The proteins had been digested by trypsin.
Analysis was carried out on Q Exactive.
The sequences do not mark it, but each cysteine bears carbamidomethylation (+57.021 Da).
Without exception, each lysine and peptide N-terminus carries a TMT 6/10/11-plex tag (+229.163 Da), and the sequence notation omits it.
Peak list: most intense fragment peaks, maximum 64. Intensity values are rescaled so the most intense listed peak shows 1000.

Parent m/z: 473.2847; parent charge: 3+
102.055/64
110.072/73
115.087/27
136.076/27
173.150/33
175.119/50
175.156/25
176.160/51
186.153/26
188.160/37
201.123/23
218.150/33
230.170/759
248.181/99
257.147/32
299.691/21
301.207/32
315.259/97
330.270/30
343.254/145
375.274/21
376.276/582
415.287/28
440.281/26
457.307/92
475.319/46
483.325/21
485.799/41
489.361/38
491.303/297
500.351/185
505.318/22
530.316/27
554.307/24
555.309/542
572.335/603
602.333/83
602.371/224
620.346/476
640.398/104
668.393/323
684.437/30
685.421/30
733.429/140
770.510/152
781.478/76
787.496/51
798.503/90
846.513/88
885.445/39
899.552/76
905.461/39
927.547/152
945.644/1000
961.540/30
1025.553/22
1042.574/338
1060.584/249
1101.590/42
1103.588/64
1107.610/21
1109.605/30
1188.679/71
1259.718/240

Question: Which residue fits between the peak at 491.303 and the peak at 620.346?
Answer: The peaks are 129.043 apart, matching glutamate (E) with residue mass 129.043.

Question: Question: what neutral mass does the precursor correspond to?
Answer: 1416.832 Da; that is (m/z − 1.00728) times 3.

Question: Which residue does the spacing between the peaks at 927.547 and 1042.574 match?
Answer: Difference 115.027, in line with aspartate (D) (residue mass 115.027).

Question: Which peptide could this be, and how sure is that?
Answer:
1) ARDIIEDK [0.99]

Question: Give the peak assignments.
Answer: y1 (376.28), y2 (491.30), y3 (620.35), y4 (733.43), y5 (846.51), y6 (961.54), b1 (301.21), b2 (457.31), b3 (572.34), b4 (685.42), b5 (798.50), b6 (927.55), b7 (1042.57), y3-18 (602.33), b2-17 (440.28), b3-17 (555.31), b4-17 (668.39), b5-17 (781.48), b7-17 (1025.55), a5 (770.51), a6 (899.55), imm. E (102.06), cleaved tag (230.17)

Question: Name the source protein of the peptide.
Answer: Iron transporter (GF572_05375, A0A6A8FX88), residues 173 to 180; number of other genes with the same peptide: 8.

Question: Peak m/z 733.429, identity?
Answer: m/z 733.429: y4, the last 4 residues (IEDK), charge 1+.

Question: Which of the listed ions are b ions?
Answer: b1, b2, b3, b4, b5, b6 and b7.